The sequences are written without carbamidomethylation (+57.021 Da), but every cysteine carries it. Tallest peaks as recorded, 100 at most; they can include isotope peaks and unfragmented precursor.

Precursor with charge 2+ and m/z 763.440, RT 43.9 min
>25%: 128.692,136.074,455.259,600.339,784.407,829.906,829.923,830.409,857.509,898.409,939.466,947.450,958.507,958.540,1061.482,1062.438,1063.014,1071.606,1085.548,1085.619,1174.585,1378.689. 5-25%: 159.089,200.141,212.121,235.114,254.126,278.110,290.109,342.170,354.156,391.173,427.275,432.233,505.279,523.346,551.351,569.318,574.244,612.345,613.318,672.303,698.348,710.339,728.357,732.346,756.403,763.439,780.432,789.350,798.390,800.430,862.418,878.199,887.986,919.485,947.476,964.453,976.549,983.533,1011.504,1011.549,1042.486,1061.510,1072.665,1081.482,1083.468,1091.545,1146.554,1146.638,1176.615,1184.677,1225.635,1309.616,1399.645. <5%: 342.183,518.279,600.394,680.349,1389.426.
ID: LGGNLLTGTVPAGISR
Est. probability: 90%
Modifications: none; Calculated monoisotopic mass: 1524.8624 Da; Cleavages seen: 6 of 15; Measured neutral mass: 1524.865 Da
Labelled peaks:
a_3: 200.141
b_4: 342.183
b_5: 455.259
y_6: 600.339
prec++: 763.439
y_8: 800.430
y_9: 857.509
y_10: 958.540
y_11: 1071.606
y_12: 1184.677

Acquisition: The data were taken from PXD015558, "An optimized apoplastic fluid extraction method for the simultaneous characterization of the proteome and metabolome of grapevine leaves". The sample material stems from Vitis vinifera. The study optimises a vacuum-infiltration-centrifugation method to extract apoplastic fluid from grapevine leaves for simultaneous proteome and metabolome profiling. Two cultivars, Trincadeira and Regent, were sampled from clonal plants. Proteins were fractionated by 1D gel and digested in-gel. The sample: material: leaf apoplastic fluid; extract: apoplastic proteins, methanol/ammonium acetate precipitated, in-gel trypsin digest. The protein sample was treated with trypsin for digestion. Instrument for these spectra: TripleTOF 6600.